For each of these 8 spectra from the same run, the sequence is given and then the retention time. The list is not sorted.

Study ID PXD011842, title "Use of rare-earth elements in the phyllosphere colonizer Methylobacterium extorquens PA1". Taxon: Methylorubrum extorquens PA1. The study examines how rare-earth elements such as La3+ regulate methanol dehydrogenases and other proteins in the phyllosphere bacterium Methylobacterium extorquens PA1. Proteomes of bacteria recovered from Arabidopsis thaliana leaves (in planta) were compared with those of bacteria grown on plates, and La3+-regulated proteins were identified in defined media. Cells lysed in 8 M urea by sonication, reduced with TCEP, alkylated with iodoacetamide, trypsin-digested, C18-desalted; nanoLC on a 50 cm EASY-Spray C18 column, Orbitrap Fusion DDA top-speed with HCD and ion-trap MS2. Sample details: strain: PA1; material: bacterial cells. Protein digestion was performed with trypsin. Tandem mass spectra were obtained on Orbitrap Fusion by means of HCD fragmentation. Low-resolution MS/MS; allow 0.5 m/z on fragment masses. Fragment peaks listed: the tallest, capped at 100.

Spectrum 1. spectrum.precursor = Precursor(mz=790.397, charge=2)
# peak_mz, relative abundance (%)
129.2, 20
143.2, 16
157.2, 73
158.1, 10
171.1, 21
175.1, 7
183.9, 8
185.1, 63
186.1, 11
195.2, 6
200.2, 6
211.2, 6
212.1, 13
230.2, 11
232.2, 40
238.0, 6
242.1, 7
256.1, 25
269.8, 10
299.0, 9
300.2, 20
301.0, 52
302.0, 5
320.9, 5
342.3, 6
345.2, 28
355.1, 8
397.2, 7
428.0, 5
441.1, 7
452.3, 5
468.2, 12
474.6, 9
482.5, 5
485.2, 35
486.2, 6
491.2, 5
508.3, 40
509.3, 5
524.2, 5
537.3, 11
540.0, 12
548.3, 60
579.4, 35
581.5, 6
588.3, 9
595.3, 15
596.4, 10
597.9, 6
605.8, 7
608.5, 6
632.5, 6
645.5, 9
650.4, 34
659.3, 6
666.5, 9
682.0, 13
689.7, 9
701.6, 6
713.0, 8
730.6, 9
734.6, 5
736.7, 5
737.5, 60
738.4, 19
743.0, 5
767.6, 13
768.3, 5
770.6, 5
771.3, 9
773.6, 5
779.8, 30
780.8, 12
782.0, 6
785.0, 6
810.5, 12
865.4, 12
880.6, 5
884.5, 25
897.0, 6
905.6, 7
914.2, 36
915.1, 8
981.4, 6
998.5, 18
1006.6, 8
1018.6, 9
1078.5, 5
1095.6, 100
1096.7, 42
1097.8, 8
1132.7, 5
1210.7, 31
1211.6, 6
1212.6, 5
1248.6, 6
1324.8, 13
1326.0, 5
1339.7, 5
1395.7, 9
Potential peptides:
1. AIANDPNFSAAYIGR | near certain, 99%
Assigned peaks: 1095.6 y10+, 157.2 a2+, 185.1 b2+, 548.3 y10++, 737.5 y7+, 1096.7 y10+ 13C, 232.2 y2+, 508.3 y4+, 485.2 b5+, 579.4 y5+, 650.4 y6+, 1210.7 y11+, 345.2 y3+, 256.1 b3+, 884.5 y8+, 738.4 y7+ 13C, 998.5 y9+, 1324.8 y12+, 468.2 b5-NH3+, 1395.7 y13+, 605.8 y11++, 175.1 y1+, 342.3 a4+, 1211.6 y11+ 13C, 632.5 y6-H2O+, 486.2 b5+ 13C, 509.3 y4+ 13C, 1078.5 y10-NH3+
Eluted at 59.6 min

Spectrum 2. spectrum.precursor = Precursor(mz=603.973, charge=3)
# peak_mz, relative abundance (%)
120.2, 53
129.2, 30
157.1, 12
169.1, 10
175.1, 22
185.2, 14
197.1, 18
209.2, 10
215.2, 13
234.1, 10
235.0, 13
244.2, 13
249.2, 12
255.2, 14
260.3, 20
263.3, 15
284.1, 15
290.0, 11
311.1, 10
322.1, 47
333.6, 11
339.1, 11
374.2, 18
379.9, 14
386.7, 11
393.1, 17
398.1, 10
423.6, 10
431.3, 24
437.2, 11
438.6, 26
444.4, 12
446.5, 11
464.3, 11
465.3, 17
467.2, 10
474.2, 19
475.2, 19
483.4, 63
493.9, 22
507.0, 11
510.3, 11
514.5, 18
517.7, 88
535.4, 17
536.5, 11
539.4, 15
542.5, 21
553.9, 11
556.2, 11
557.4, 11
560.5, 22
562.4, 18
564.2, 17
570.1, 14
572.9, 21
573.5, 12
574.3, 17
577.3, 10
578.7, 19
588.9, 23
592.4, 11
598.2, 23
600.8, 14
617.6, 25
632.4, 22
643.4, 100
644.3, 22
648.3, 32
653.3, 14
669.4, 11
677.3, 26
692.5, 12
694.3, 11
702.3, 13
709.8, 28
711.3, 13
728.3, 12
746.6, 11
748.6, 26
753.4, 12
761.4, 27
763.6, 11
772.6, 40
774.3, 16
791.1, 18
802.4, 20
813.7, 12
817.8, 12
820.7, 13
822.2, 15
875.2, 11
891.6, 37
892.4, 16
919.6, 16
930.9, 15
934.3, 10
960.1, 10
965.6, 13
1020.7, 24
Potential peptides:
1. ALHAALAQDFEPSHFR | near certain, 99%
Assigned peaks: 643.4 y5+, 517.7 y8++, 120.2 immonium F, 322.1 y2+ or b3+, 772.6 y6+, 891.6 b9+, 648.3 b7+, 175.1 y1+, 644.3 y5+ 13C, 393.1 b4+, 185.2 b2+, 157.1 a2+ or y1-H2O+, 464.3 b5+, 577.3 b6+
Eluted at 48.3 min

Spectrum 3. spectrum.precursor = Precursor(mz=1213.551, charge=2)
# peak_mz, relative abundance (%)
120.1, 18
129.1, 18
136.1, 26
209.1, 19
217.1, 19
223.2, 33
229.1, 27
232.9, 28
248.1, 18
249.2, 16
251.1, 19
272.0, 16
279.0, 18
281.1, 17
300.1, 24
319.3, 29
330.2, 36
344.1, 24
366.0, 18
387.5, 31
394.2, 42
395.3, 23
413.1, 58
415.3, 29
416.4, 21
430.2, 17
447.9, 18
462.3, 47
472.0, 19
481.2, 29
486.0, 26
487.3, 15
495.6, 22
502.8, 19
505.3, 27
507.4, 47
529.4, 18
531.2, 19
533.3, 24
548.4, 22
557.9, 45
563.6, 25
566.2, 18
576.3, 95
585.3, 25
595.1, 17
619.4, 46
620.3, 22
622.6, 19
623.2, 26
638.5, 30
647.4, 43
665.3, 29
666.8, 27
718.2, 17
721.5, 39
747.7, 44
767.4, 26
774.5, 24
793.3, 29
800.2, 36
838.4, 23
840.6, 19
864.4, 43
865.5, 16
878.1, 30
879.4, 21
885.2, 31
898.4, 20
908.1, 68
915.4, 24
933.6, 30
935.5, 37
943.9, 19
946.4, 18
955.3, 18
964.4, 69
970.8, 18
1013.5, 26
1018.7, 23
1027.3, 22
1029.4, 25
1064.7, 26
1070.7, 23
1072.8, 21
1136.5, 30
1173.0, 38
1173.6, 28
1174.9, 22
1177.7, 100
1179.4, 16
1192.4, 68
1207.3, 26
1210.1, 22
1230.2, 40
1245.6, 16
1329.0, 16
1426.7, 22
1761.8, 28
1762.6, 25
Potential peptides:
1. SYDDLAPC[Carbamidomethyl]DLVIEAATEDEATK | near certain, 99%
Assigned peaks: 1177.7 y11+, 576.3 b5-H2O+, 864.4 y8+, 647.4 b6-H2O+, 935.5 y9+, 223.2 a2+, 481.2 b4+, 319.3 y3+, 665.3 b6+, 793.3 y7+, 1761.8 y16+, 1064.7 y10+, 136.1 immonium Y, 1762.6 y16+ 13C, 251.1 b2+, 566.2 a5+, 248.1 y2+, 366.0 b3+, 129.1 y1-H2O+, 865.5 y8+ 13C
Eluted at 91.2 min

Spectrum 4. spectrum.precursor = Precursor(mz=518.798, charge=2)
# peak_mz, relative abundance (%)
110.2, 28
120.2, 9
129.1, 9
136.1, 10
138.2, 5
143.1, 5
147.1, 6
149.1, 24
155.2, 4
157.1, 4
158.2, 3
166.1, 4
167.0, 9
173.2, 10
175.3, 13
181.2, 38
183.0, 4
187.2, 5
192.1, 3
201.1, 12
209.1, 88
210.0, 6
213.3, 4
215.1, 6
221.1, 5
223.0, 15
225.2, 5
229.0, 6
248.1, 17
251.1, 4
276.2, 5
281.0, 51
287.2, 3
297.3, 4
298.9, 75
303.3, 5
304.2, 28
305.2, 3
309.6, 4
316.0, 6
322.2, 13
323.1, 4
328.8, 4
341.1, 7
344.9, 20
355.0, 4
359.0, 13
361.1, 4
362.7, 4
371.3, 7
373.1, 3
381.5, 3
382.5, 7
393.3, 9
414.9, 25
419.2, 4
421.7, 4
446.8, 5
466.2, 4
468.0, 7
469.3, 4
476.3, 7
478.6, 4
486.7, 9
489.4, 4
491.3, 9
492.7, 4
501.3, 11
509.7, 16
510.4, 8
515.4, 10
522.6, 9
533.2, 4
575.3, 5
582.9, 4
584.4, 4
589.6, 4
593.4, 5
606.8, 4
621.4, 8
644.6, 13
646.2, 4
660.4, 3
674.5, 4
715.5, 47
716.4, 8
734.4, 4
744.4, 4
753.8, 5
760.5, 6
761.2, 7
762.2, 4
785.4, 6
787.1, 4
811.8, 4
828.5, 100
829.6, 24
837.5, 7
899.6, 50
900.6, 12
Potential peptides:
1. HALAEVLQR | near certain, 99%
Assigned peaks: 828.5 y7+, 209.1 b2+, 899.6 y8+, 715.5 y6+, 181.2 a2+, 304.2 b3-H2O+, 414.9 y7++, 829.6 y7+ 13C, 509.7 parent-H2O++, 175.3 y1+, 322.2 b3+, 900.6 y8+ 13C, 515.4 y4+, 393.3 b4+, 621.4 b6+, 303.3 y2+, 734.4 b7+, 157.1 y1-H2O+
Eluted at 31.4 min

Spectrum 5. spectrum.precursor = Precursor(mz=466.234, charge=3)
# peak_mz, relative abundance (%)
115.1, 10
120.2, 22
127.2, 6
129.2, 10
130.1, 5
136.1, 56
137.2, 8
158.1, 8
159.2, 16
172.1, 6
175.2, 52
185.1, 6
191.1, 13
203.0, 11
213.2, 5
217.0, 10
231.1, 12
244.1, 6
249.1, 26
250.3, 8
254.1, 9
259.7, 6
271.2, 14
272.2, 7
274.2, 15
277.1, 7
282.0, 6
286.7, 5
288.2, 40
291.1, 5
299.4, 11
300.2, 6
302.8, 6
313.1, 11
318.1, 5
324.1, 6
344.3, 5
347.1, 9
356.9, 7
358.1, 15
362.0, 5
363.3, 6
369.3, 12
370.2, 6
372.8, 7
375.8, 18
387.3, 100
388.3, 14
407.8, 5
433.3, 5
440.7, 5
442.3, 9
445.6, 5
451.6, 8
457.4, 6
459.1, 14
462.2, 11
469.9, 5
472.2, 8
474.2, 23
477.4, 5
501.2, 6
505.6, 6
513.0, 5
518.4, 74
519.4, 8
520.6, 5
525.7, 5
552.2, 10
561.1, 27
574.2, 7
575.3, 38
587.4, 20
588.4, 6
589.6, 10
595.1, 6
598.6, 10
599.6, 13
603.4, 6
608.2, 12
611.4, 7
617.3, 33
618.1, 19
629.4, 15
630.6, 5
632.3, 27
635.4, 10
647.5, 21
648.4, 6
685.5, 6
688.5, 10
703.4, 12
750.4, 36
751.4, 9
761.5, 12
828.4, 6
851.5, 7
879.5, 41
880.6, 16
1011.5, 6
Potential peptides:
1. YLRSDDEMVLR | near certain, 99%
Assigned peaks: 387.3 y3+, 518.4 y4+, 136.1 immonium Y, 175.2 y1+, 879.5 b7+, 288.2 y2+, 750.4 b6+, 617.3 y10++, 561.1 y9++, 249.1 a2+, 647.5 y5+, 375.8 b6++, 880.6 b7+ 13C, 629.4 y5-H2O+, 271.2 y2-NH3+, 388.3 y3+ 13C, 635.4 b5+, 751.4 b6+ 13C, 158.1 y1-NH3+, 519.4 y4+ 13C, 277.1 b2+, 259.7 y4++, 648.4 y5+ 13C, 433.3 b3+
Eluted at 38.8 min

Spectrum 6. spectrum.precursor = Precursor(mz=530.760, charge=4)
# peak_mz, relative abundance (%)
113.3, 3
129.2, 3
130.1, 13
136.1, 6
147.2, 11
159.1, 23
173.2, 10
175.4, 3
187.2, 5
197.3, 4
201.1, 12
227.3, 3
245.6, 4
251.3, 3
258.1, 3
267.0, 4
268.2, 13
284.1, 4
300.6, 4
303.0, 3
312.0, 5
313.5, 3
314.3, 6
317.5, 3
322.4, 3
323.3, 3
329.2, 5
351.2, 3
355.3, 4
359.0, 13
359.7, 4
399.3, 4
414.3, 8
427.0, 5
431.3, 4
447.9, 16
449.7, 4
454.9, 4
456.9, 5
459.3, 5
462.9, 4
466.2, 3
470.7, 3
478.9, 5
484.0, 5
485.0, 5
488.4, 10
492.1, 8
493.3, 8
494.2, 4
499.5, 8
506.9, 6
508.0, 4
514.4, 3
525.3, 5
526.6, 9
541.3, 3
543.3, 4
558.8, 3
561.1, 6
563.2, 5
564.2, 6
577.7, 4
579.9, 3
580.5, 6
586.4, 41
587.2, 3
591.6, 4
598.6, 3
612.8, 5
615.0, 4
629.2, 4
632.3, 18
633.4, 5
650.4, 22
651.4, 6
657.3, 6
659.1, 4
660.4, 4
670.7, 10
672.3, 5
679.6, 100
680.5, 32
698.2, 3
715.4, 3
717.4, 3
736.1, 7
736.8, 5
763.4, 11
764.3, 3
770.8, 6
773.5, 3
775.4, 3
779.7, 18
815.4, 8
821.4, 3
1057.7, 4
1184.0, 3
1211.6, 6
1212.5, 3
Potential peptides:
1. GRDYASIWNNERDEGPLK | near certain, 99%
Assigned peaks: 679.6 y11++, 586.4 y10++, 159.1 immonium W, 650.4 b6+, 632.3 b6-H2O+, 779.7 y13++, 130.1 y1-NH3+, 147.2 y1+, 763.4 b7+, 488.4 b12+++, 670.7 y11-H2O++ or y11-NH3++, 414.3 y4+, 492.1 b4+, 136.1 immonium Y, 651.4 b6+ 13C, 525.3 y5-H2O+, 563.2 b5+, 329.2 b3+, 543.3 y5+, 764.3 b7+ 13C
Eluted at 47.4 min

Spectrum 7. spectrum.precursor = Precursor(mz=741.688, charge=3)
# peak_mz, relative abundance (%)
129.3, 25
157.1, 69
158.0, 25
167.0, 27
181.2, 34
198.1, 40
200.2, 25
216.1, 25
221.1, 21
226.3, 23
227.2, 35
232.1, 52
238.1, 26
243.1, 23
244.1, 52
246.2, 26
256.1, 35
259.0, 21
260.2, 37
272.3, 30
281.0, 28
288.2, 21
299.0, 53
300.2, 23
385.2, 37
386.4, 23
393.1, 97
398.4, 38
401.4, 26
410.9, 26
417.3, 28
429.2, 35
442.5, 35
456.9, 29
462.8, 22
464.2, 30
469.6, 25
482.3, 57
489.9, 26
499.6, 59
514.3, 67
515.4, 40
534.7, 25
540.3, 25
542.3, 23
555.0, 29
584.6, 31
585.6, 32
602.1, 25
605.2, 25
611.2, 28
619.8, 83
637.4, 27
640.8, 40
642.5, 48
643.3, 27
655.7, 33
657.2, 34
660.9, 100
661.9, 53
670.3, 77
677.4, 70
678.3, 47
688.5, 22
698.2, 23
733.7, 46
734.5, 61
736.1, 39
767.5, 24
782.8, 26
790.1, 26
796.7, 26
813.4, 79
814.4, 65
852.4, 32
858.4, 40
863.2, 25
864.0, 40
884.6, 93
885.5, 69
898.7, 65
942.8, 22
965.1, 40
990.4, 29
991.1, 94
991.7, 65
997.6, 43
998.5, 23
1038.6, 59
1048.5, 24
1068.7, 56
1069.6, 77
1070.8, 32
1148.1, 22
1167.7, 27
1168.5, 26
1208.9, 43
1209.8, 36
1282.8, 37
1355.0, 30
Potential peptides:
1. QDPSAEEIADVAIAC[Carbamidomethyl]ANHVGR | near certain, 99%
Assigned peaks: 660.9 y19+++, 884.6 y8+, 813.4 y7+, 670.3 b13++, 677.4 y13++, 898.7 y17++, 1068.7 y10+, 244.1 b2+, 232.1 y2+, 997.6 y9+, 736.1 parent-H2O+++, 1282.8 y12+, 584.6 y11++, 990.4 y19++, 1167.7 y11+, 489.9 y14+++, 216.1 a2+, 863.2 y16++, 534.7 y10++, 998.5 y9+ 13C
Eluted at 75.9 min

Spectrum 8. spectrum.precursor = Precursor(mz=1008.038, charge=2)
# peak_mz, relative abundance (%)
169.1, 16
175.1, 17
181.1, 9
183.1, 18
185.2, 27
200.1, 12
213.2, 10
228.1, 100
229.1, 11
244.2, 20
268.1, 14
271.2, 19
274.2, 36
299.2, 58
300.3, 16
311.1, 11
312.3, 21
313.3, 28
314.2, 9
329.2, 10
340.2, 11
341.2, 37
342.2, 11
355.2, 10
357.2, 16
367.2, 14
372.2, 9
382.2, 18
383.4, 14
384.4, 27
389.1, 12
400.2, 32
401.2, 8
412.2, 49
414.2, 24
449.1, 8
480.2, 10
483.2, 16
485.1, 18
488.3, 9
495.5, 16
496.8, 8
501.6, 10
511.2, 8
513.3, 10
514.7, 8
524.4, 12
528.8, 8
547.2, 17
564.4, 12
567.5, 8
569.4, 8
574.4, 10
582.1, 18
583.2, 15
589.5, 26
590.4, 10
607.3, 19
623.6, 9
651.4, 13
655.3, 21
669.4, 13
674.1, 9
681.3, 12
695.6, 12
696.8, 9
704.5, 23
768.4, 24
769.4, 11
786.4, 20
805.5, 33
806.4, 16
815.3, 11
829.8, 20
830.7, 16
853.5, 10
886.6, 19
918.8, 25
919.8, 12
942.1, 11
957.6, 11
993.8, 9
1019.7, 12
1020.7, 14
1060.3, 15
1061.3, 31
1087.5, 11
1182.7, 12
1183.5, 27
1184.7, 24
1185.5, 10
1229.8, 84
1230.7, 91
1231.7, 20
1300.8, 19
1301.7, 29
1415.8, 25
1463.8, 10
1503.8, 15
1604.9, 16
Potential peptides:
1. GAVIATSDAPLTLTDSLDVR | near certain, 99%
Assigned peaks: 228.1 b3+, 1229.8 y11+, 412.2 b5+, 341.2 b4+, 274.2 y2+, 805.5 y7+, 313.3 a4+, 384.4 a5+, 589.5 y5+, 918.8 y8+, 1415.8 y13+, 768.4 b9-H2O+, 704.5 y6+, 786.4 b9+, 1300.8 y12+, 175.1 y1+, 806.4 y7+ 13C, 919.8 y8+ 13C, 200.1 a3+, 1019.7 y9+, 769.4 b9-H2O+ 13C, 590.4 y5+ 13C, 513.3 b6+
Eluted at 81.3 min